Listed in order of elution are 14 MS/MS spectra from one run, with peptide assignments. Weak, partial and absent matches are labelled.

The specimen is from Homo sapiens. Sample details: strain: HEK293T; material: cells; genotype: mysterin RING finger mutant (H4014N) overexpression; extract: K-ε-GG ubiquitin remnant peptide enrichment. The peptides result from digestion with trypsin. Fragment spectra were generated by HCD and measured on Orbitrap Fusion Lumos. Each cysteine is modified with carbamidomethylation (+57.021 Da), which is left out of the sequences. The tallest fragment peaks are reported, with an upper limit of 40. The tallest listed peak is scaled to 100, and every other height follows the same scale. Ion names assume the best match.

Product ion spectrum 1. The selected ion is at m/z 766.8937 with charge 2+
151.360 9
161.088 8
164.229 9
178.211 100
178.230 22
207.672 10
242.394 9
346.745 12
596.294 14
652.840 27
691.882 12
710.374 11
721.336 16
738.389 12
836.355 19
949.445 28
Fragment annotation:
y6 721.34
y7 +D 836.36
y8 +L 949.45
y9^2 +K(gg) 596.29
y10^2 +I 652.84
Peptide matches:
- LDIK(gg)LDSEDKDK (prob. 0.90)
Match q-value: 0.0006; Organism: Homo sapiens

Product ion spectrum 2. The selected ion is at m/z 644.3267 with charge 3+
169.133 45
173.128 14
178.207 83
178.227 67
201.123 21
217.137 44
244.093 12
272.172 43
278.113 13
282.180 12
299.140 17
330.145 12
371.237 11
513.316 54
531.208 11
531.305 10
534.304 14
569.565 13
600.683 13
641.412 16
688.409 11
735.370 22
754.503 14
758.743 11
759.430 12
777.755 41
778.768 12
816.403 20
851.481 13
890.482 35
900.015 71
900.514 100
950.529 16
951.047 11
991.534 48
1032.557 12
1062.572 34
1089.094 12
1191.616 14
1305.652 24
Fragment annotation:
y2 +PR 272.17
y3 +V 371.24
y4 +Y 534.30
y7 +GGK(gg) 890.48
y8 +T 991.53
y9 +A 1062.57
y10 +E 1191.62
y11 +N 1305.65
y13^2 +YY 816.40
b2 +IS 201.12
y5-NH3 759.43
b3-H2O 282.18
a2 173.13
Peptide matches:
- ISVYYNEATGGK(gg)YVPR (prob. 0.99)
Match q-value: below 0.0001; Organism: Homo sapiens

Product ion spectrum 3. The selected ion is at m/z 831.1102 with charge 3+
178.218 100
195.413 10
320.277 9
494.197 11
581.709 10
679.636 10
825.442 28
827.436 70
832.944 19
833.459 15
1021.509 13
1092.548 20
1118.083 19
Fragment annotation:
y7 827.44
y9 +GH 1021.51
y10 +A 1092.55
y19^2 1118.08
b14^2 832.94
p-NH3^3 825.44
Peptide matches:
- KQGLEQFINK(gg)VAGHPLAQNER (prob. 0.50)
- K(gg)QGLEQFINKVAGHPLAQNER (prob. 0.10)
The fragments leave the site open.

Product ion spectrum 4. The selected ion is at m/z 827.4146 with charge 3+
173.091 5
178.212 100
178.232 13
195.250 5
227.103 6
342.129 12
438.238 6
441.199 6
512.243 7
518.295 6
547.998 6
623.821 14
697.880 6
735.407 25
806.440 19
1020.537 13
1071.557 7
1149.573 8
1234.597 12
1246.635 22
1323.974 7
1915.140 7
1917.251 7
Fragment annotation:
y4 438.24
y7 +PTV 735.41
y8 +A 806.44
y10 +DV 1020.54
y11 +E 1149.57
y12 +P 1246.64
y12^2 623.82
b2 +TA 173.09
b10 1071.56
b11 +Y 1234.60
internal-PE 227.10
internal-PED 342.13
internal-PEDV 441.20
Peptide matches:
- TATAK(gg)GIQGEYPEDVAPTVGFSK (prob. 0.90)
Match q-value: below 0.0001; Organism: Homo sapiens

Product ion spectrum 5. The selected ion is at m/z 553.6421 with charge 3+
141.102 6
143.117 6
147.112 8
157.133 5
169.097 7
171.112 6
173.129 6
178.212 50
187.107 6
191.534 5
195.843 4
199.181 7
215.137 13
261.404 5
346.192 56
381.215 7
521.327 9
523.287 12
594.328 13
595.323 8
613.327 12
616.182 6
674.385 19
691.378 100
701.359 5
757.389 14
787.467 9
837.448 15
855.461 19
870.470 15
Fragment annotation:
y1 +K 147.11
y3 +SF 381.22
y5 +AA 523.29
y6 +A 594.33
y7 +P 691.38
y7^2 346.19
b7 855.46
b7-H2O 837.45
b11-H2O^2 595.32
a2 215.14
internal-PA-CO 141.10
internal-LG-CO 143.12
internal-PA 169.10
internal-LG 171.11
Peptide matches:
- ELK(gg)EALGIPAAASFK (prob. 0.90)
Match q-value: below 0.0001; Organism: Homo sapiens

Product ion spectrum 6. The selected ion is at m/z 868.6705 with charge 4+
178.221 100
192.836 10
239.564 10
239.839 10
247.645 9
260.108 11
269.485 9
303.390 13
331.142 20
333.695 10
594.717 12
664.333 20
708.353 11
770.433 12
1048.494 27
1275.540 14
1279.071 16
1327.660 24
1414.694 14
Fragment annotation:
y13 1327.66
y13^2 664.33
y14 +S 1414.69
b2 +VC 260.11
Peptide matches:
- VCALGGSK(gg)AHDGGIYAISWSPDSTHLLSASGDK (prob. 0.60)

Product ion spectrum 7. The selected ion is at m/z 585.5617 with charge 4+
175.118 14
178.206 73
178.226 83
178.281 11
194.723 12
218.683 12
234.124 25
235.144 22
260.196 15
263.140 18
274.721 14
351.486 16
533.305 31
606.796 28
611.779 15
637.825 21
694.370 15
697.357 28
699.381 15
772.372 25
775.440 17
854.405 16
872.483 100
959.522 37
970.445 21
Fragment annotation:
y2 +IK 260.20
y6 775.44
y7 +P 872.48
y8 +S 959.52
y12^2 637.83
y13^2 +L 694.37
b2 +YV 263.14
b6 697.36
a2 235.14
Peptide matches:
- YVASYLLAALGGNSSPSAK(gg)DIK (prob. 0.90)
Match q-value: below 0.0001; Organism: Homo sapiens

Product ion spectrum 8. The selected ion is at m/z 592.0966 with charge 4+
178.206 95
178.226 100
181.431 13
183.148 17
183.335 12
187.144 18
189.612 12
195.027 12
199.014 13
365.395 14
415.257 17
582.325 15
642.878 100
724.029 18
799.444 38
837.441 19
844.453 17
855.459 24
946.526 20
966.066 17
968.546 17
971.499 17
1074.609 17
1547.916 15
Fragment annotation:
y7 799.44
y8 +F 946.53
y9 +K 1074.61
y11^2 +PI 642.88
b7 855.46
b8 +I 968.55
b7-H2O 837.44
Peptide matches:
- EALK(gg)EAVILPIKFPHLFTGK (prob. 0.90)
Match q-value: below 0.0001

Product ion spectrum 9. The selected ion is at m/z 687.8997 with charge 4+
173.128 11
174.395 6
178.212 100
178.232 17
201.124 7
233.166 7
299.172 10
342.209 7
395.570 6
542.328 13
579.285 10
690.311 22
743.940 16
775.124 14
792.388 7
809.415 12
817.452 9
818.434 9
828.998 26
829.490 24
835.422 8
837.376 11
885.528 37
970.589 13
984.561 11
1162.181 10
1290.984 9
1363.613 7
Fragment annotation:
y5 542.33
y9 885.53
y13^2 743.94
y15^2 +GI 829.00
y18^2 +AVL 970.59
b3 +AVQ 299.17
b8 809.42
b8-NH3 792.39
Peptide matches:
- AVQQPDGLAVLGIFLK(gg)VGSAKPGLQK (prob. 0.35)
- AVQQPDGLAVLGIFLKVGSAK(gg)PGLQK (prob. 0.20)
The fragments leave the site open.

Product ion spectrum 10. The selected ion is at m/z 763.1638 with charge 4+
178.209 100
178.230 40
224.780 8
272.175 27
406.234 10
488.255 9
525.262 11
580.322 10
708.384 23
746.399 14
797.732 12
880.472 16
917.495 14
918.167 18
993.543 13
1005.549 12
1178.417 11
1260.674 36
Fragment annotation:
y3 +K(gg)YR 580.32
y4 +Q 708.38
y6 +TA 880.47
y10 1260.67
y24^3 917.50
a2 272.18
Peptide matches:
- WLPAGDALLQM(ox)ITIHLPSPVTAQK(gg)YR (prob. 0.60)

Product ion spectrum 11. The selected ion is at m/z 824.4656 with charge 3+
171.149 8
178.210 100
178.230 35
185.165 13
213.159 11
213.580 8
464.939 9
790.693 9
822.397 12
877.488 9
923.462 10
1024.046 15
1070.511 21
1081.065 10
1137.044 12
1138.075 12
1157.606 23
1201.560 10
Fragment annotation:
y8 877.49
y19^2 1024.05
b2 +VL 213.16
a2 185.17
Peptide matches:
- VLVIGAGGLGCELLK(gg)NLALSGFR (prob. 0.60)

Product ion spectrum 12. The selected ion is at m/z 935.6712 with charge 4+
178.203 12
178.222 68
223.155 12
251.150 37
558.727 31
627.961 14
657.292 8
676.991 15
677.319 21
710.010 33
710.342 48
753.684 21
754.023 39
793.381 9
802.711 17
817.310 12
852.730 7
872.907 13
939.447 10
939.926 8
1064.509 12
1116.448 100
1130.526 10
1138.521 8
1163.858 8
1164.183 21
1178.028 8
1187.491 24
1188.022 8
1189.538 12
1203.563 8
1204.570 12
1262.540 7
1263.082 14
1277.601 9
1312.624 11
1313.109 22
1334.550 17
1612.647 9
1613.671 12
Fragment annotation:
y5 657.29
y6 +C 817.31
y8 +PW(ox) 1116.45
y8^2 558.73
y9 +A 1187.49
y10 +F 1334.55
y12 +MF 1612.65
y29^3 1163.86
b2 +HL 251.15
b16^2 872.91
b17^3 +H 627.96
b18^3 +F 676.99
b19^2 +V 1064.51
b19^3 710.01
b20^3 +M 753.68
b21^2 +F 1203.56
b21^3 802.71
b23^2 +FA 1312.62
a2 223.16
b19^3 isotope 710.34
b20^3 isotope 754.02
y29^3 isotope 1164.18
Peptide matches:
- HLYTADMFTHGIQSAAHFVMFFAPW(ox)CGHCQR (prob. 0.75)
- HLYTADMFTHGIQSAAHFVMFFAP(ox)WCGHCQR (prob. 0.15)
The fragments leave the site open.
Organism: Homo sapiens

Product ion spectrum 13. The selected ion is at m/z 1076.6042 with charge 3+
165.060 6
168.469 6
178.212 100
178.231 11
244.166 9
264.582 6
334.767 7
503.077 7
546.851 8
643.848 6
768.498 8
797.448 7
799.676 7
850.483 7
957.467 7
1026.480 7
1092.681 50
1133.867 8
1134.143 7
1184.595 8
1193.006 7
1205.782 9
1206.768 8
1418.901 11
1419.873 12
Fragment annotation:
y2 +PK 244.17
y7 768.50
y10 +PNI 1092.68
y10^2 546.85
y11 +L 1205.78
y14 +GGV 1418.90
Peptide matches:
- NDEELNK(gg)LLGGVTIAQGGVLPNIQAVLLPK (prob. 0.60)

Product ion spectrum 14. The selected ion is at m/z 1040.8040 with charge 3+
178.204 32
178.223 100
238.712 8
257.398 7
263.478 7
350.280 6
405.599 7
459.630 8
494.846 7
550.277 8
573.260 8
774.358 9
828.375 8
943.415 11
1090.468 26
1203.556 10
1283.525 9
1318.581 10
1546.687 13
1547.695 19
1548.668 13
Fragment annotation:
y6 550.28
y8 +MF 828.38
y9 +D 943.42
y10 +F 1090.47
y11 +I 1203.56
y12 +D 1318.58
y14 +PM 1546.69
y14 isotope 1547.70
Peptide matches:
- GGEQAIK(gg)EGGAGGGFGSPMDIFDMFFGGGGR (prob. 0.60)